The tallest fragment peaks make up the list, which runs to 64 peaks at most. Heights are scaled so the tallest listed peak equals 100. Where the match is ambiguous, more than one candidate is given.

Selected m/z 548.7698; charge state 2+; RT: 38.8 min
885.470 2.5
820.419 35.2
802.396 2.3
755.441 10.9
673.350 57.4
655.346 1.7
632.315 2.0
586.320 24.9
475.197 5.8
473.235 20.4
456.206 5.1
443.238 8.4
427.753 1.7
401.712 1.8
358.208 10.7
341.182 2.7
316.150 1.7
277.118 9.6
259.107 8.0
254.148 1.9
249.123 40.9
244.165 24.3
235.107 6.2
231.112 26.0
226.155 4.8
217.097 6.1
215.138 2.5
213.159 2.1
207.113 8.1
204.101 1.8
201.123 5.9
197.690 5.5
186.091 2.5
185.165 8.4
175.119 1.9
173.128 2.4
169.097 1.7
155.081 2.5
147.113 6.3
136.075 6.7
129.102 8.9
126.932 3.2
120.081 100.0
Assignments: 120.081 [imm. F], 129.102 [y1-H2O], 147.113 [y1], 173.128 [int SL-CO], 201.123 [int SL], 207.113 [int FS-CO], 217.097 [int FS-H2O], 226.155 [y2-H2O], 235.107 [int FS], 244.165 [y2], 249.123 [a2], 259.107 [b2-H2O], 277.118 [b2], 316.150 [int SLD], 341.182 [y3-NH3], 358.208 [y3], 401.712 [y7-H2O²⁺], 456.206 [y4-NH3], 473.235 [y4], 586.320 [y5], 655.346 [y6-H2O], 673.350 [y6], 820.419 [y7]
First choice: EFFSLDNPK
Chance of being right: 99%
PTMs: none | Chemical formula: C51H73N11O16 | Error: +1.2 ppm | Bonds covered: 7 of 8 | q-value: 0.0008 | Protein's organism: Stylophora pistillata | Residues whose order the peaks leave open: E1-F2

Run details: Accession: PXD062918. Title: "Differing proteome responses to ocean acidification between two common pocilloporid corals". Sample origin: Stylophora pistillata. Conditions of this sample: material: whole body tissue; treatment: seawater pCO2 ~940 ppm; time: 62 days; medium: seawater at 28 C; method: Q Exactive HF, label-free. Digestion: trypsin. Fragmentation technique: HCD.